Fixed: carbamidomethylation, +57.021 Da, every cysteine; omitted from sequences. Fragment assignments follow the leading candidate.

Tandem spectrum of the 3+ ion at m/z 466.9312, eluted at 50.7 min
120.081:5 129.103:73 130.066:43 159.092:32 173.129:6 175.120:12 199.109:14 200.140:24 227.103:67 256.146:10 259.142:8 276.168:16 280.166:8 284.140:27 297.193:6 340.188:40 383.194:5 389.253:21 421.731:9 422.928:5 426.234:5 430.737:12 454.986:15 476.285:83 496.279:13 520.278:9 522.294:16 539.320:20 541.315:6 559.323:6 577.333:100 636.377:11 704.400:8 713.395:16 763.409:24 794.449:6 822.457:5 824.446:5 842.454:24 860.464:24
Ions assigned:
mz,ion
577.33,y5
476.29,y4
227.10,PE internal
340.19,PEI internal
159.09,imm. W
284.14,PW internal
842.45,y7-H2O
763.41,y6
860.46,y7
200.14,b2
389.25,y3
539.32,b5
276.17,y2
522.29,b5-NH3
199.11,PE-CO internal
430.74,y7^2
175.12,y1
636.38,b6
256.15,PW-CO internal
421.73,y7-H2O^2
280.17,b3-NH3
259.14,y2-NH3
297.19,b3
559.32,y5-H2O
822.46,b7
426.23,b4
Candidates:
  AKPEIPWTSLTR 98%
PTMs: none
Elemental formula: C64H103N17O18
Precursor error: +3.6 ppm
Intensity explained: 74%
Backbone bonds with an ion: 10 of 11
Measured neutral mass: 1397.772 Da
Order taken from the database: A1-K2

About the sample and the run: Organism of origin: Homo sapiens. The digest was prepared with trypsin. Fragmentation = HCD.